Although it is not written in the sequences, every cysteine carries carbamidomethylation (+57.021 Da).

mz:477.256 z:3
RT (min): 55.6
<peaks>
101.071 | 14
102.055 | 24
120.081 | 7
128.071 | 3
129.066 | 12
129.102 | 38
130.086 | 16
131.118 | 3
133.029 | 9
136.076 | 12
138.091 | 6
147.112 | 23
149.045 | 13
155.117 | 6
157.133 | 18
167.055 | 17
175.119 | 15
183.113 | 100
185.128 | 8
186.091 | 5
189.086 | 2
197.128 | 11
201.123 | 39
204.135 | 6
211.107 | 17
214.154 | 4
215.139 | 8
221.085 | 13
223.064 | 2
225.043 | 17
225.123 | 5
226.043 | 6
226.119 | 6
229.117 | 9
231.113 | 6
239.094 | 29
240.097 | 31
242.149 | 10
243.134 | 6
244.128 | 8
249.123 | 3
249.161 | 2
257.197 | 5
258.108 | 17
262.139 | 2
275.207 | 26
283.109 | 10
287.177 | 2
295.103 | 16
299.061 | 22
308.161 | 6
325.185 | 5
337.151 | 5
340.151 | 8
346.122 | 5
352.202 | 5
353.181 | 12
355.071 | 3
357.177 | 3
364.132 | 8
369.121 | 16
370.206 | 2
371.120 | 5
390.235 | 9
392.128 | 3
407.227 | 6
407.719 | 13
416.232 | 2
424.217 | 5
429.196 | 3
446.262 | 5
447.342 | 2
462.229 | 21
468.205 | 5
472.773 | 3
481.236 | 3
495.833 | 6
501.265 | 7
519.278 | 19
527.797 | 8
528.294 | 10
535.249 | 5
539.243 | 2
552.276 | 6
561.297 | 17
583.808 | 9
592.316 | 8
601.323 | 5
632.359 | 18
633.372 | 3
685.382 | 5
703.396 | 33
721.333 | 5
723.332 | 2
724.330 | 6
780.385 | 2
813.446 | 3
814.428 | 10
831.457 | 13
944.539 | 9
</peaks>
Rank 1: EVEQIQALEDKK
How sure: confident, 99%
Mods: none
Calculated monoisotopic mass: 1428.7460 Da
Cleavages seen: 9 of 11
Protein match: Cilia- and flagella-associated protein 184 (CFAP184, Q2M329)
Position in protein: 357-368
Taxon: Homo sapiens
Precursor neutral mass: 1428.746 Da
Stretches of unproven order: E1-V2, E3-Q4
Annotated peaks:
m/z 101.071: immonium Q
m/z 102.055: a1
m/z 129.102: y1-H2O
m/z 130.086: y1-NH3
m/z 147.112: y1
m/z 201.123: a2
m/z 211.107: b2-H2O
m/z 229.117: b2
m/z 257.197: y2-H2O
m/z 275.207: y2
m/z 340.151: b3-H2O
m/z 352.202: y6++
m/z 357.177: int. VEQ
m/z 370.206: int. QIQ
m/z 390.235: y3
m/z 407.227: y7-H2O++
m/z 407.719: y7-NH3++
m/z 416.232: y7++
m/z 429.196: int. ALED
m/z 468.205: b4-H2O
m/z 472.773: y8++
m/z 501.265: y4-H2O
m/z 519.278: y4
m/z 527.797: y9-H2O++
m/z 528.294: y9-NH3++
m/z 592.316: y10-H2O++
m/z 601.323: y10++
m/z 632.359: y5
m/z 685.382: y6-H2O
m/z 703.396: y6
m/z 780.385: b7-H2O
m/z 813.446: y7-H2O
m/z 814.428: y7-NH3
m/z 831.457: y7
m/z 944.539: y8

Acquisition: The biological material was derived from Homo sapiens. Experimental condition: material: ejaculated spermatozoa. Digestion was done with trypsin. The peptide ions were fragmented by HCD.